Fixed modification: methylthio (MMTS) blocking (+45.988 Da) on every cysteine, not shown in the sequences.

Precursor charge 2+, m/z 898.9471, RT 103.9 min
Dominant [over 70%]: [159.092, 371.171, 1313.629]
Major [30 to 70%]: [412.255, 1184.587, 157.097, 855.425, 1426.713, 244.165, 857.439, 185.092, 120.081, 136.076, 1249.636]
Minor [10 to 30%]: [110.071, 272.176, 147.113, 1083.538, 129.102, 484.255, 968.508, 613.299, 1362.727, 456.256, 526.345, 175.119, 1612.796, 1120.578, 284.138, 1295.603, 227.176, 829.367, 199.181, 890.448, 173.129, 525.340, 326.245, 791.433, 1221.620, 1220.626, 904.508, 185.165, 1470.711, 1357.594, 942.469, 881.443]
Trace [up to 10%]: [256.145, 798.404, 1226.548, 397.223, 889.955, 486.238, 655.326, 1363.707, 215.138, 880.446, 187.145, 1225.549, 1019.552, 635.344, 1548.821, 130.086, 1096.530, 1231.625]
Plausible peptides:
1) SPWIETDLGYDM(+15.99)LIK	high, 99%
Elemental formula: C82H125N17O26S
Explained intensity: 60%
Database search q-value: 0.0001
Observed mass: 1795.880 Da
Order not fixed by the main ion series: S1-P2, D11-I14
Peak labels:
y1-H2O 129.102
y1-NH3 130.086
imm Y 136.076
y1 147.113
a2 157.097
imm W 159.092
b2 185.092
internal-LI-CO 199.181
internal-LI 227.176
internal-PW-CO 256.145
internal-PW 284.138
b3 371.171
internal-PWI 397.223
b4 484.255
b5 613.299
y5 635.344
y7-CH4SO 791.433
y6 798.404
b7 829.367
y7 855.425
y8-CH4SO 904.508
y8 968.508
y9 1083.538
y10 1184.587
y11-CH4SO 1249.636
y11 1313.629
y12 1426.713
y13 1612.796

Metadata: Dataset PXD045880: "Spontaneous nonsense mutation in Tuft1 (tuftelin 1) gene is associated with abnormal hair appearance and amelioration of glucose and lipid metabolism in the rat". Material from Rattus norvegicus was analysed. Experimental condition: strain: BXH6 recombinant inbred; material: liver; genotype: wild type. Proteins were cut into peptides with trypsin. The spectra come from Orbitrap Exploris 480, and fragmentation was by HCD.